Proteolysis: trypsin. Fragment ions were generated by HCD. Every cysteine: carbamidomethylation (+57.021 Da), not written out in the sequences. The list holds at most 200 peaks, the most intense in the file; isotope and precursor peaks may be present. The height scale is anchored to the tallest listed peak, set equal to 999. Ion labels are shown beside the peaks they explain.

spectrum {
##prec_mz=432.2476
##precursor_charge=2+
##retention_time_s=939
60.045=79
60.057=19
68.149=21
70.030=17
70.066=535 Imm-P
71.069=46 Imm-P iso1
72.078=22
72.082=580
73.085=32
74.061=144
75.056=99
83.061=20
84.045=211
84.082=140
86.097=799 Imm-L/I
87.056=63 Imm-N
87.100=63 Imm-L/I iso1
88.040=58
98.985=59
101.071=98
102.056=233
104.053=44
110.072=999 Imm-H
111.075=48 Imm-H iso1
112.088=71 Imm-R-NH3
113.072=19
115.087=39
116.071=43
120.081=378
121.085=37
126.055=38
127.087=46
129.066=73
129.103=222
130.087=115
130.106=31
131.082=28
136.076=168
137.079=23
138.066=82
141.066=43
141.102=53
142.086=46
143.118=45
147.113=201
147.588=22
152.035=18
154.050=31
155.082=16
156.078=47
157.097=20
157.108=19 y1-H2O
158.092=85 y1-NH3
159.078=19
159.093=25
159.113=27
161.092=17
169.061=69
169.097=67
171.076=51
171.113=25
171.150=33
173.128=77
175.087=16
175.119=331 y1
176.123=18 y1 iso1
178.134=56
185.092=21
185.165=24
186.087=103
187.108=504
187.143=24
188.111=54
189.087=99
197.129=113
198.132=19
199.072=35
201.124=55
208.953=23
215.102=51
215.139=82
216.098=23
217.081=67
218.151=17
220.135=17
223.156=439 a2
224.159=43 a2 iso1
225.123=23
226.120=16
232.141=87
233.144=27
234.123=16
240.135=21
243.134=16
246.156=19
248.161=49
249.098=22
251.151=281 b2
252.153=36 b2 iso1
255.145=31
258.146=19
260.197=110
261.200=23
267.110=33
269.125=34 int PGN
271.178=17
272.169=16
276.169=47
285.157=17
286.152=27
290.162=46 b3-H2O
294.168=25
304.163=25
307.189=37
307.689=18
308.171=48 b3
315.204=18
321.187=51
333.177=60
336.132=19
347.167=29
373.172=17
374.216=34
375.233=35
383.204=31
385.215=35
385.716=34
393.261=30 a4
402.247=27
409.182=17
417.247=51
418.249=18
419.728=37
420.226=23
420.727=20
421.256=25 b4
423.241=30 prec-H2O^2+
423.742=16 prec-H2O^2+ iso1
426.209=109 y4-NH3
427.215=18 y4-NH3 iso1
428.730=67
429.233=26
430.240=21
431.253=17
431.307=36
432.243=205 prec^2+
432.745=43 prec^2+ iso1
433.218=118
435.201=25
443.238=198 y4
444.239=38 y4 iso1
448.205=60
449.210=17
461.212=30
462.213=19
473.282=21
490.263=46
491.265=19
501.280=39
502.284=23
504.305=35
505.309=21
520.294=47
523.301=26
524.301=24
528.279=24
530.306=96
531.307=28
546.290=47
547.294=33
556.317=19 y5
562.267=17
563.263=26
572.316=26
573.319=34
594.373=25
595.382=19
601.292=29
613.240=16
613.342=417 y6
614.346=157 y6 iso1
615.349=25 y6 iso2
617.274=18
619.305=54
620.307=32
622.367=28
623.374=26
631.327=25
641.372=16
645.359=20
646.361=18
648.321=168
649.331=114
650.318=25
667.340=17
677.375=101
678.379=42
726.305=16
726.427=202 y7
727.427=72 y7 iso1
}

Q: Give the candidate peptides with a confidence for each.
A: HLGIPGNR
Assignment confidence: 0.98
Runners-up: none